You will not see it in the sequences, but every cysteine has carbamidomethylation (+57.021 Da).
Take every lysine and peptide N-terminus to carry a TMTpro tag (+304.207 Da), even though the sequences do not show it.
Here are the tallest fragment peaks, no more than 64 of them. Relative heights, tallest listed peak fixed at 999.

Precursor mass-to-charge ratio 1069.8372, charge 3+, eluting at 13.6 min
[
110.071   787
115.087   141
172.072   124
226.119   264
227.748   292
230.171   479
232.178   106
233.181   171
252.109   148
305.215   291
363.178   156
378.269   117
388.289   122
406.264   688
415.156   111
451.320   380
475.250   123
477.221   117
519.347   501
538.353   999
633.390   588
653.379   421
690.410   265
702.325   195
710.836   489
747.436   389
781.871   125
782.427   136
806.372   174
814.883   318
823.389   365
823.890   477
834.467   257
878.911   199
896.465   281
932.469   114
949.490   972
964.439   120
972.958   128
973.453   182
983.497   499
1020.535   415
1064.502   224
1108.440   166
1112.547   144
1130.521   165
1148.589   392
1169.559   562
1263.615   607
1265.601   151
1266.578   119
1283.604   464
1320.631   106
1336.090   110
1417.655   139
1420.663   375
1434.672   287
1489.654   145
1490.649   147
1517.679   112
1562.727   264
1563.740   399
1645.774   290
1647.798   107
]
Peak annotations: {"y2+": 538.353, "b7+": 949.490, "Imm-H": 110.071, "b1+": 406.264, "b10+": 1263.615, "b3+": 633.390, "y8+": 1169.559, "b2+": 519.347, "y6+": 983.497, "y10++": 710.836, "y12++ M+1": 823.890, "y9+": 1283.604, "y3+": 653.379, "b8+": 1020.535, "b13+ M+1": 1563.740, "b9+": 1148.589, "b5+": 747.436, "y1+": 451.320, "y10+": 1420.663, "y12++": 823.389, "y12-NH3++": 814.883, "cleaved tag": 305.215, "y12+": 1645.774, "b12+": 1434.672, "y5+": 896.465, "b4+": 690.410, "internal QP": 226.119, "b13+": 1562.727, "b6+": 834.467, "y13-NH3++": 878.911, "y10-NH3++": 702.325, "y15++ M+1": 973.453, "internal PQH": 363.178, "y9-H2O+": 1265.601, "internal HN": 252.109, "y7+": 1112.547, "b12-NH3+": 1417.655, "y4+": 782.427, "y15++": 972.958, "internal NG": 172.072, "y15-NH3++": 964.439, "y9-NH3+": 1266.578, "internal PQHN": 477.221, "a1+": 378.269, "b7-NH3+": 932.469, "internal QDGN": 415.156, "y23-H2O++": 1336.090, "b11+": 1320.631}
Rank 1: TLNGGSDAQDGNQPQHNGESNEDSK (prob. 0.99)
Modifications: only the fixed ones
Explained intensity: 85%
Bond coverage: 23 of 24
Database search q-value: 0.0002
Protein match: PC4 and SFRS1-interacting protein (PSIP1, O75475)
Species: Homo sapiens
Neutral mass: 3206.490 Da
Residues whose order the peaks leave open: P14-Q15

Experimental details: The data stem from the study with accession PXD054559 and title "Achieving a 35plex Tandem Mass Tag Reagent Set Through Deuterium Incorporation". Organism(s): Homo sapiens. Sample details: material: cells. Cleaved with trypsin. Fragmentation mode: HCD.